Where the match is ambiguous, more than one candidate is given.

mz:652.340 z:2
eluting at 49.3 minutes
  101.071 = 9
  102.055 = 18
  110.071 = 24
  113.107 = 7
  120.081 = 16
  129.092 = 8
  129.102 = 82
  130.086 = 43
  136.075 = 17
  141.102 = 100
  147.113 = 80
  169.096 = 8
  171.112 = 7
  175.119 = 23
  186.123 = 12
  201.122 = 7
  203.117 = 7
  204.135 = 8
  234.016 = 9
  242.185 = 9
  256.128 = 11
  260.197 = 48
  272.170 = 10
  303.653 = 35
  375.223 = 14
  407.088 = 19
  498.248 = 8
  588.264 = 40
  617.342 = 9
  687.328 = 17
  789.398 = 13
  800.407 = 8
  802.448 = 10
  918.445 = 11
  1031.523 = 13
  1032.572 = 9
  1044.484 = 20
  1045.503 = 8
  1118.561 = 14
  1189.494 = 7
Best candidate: K(+57.02)SLEGDLEDLK - good; (+57.02)-KSLEGDLEDLK - speculative
Chemical formula: C55H94N14O22; Theoretical neutral mass: 1302.6667 Da; Bonds covered: 9 of 10; Protein match: Lamin-B1 (LMNB1, P20700); Measured neutral mass: 1302.665 Da; Order not shown by the fragments: G5-D6
Fragment matches, assuming the first: 102.055 -> immonium E, 129.102 -> y1-18, 130.086 -> y1-17, 147.113 -> y1, 242.185 -> y2-18, 256.128 -> b2-17, 260.197 -> y2, 375.223 -> y3, 617.342 -> y5, 687.328 -> b6, 789.398 -> y7, 800.407 -> b7, 918.445 -> y8, 1031.523 -> y9, 1044.484 -> b9, 1118.561 -> y10

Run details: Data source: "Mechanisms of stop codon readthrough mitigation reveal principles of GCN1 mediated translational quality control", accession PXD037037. Species in the dataset: Caenorhabditis elegans and Homo sapiens. Proteolysis: trypsin. The spectra come from Q Exactive HF, and fragmentation was by HCD.